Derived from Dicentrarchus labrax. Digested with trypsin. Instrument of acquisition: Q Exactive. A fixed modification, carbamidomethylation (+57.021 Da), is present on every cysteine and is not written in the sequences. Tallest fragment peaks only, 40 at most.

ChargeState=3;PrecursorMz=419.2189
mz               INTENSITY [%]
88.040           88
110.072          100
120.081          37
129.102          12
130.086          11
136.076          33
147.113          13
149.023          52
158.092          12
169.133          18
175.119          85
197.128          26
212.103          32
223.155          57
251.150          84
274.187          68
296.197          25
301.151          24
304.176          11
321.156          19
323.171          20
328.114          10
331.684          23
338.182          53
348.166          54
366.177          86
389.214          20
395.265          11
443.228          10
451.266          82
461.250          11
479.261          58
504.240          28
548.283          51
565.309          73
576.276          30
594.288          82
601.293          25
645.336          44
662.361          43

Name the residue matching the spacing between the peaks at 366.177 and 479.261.
The difference is 113.084, which corresponds to leucine or isoleucine (L/I), residue mass 113.084.

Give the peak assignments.
175.119,y1
338.182,y2
451.266,y3
565.309,y4
662.361,y5
331.684,y5 2+
251.150,b2
366.177,b3
479.261,b4
594.288,b5
158.092,y1-NH3
321.156,y2-NH3
548.283,y4-NH3
645.336,y5-NH3
323.171,y5-NH3 2+
348.166,b3-H2O
461.250,b4-H2O
576.276,b5-H2O
223.155,a2
212.103,internal-PN
88.040,imm D
110.072,imm H
136.076,imm Y

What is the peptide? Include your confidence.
{"HLDLDPNLYR": "99%"}

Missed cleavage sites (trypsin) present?
No site was missed.

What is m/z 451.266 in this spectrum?
m/z 451.266 = y3; the last 3 residues (LYR), charge 1+.